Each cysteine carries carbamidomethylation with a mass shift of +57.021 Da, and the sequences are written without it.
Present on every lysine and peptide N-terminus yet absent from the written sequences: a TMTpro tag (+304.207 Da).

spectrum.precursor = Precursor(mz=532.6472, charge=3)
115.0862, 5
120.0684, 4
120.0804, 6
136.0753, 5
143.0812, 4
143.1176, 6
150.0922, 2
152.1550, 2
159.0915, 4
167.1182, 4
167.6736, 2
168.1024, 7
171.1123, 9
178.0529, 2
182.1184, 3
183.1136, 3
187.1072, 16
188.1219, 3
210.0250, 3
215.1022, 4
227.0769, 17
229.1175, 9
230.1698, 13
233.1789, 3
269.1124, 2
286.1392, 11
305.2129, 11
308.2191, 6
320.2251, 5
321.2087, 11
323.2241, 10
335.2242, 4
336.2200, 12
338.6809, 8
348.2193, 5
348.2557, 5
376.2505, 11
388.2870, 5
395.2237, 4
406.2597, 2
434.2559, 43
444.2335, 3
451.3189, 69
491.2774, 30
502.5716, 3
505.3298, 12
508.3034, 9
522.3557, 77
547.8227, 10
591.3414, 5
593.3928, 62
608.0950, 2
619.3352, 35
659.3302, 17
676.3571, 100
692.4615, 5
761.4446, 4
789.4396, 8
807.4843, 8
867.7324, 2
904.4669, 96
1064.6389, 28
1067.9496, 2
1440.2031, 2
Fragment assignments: 115.0862 (internal AA-28), 143.0812 (internal AA), 143.1176 (internal GL-28), 171.1123 (internal GL), 187.1072 (internal DV-28), 215.1022 (internal DV), 229.1175 (internal LD), 286.1392 (internal GLD), 305.2129 (cleaved tag), 348.2557 (a1), 376.2505 (b1), 451.3189 (y1), 491.2774 (b2), 505.3298 (y2-17), 522.3557 (y2), 591.3414 (a3), 593.3928 (y3), 619.3352 (b3), 659.3302 (b4-17), 676.3571 (b4), 692.4615 (y4), 761.4446 (a5), 789.4396 (b5), 807.4843 (y5), 904.4669 (b6)
Match: ADQGLDVAAK, probability 99%
Calculated monoisotopic mass: 1594.9176 Da
Error: +1.4 ppm
Intensity explained: 70%
Bond coverage: 9 of 9
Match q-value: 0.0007
Protein match: Microtubule-associated protein 2 (Map2, P15146)
Residues: 1037-1046
Organism: Rattus norvegicus
Neutral mass: 1594.920 Da

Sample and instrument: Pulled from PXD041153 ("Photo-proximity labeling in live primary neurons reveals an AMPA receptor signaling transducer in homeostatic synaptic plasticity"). In terms of species, the sample is from Rattus norvegicus. Sample details: material: primary neurons. Proteins were digested with trypsin. Tandem mass spectra were obtained on Orbitrap Exploris 480. Fragment peaks have been charge-reduced to 1+ wherever their charge could be determined.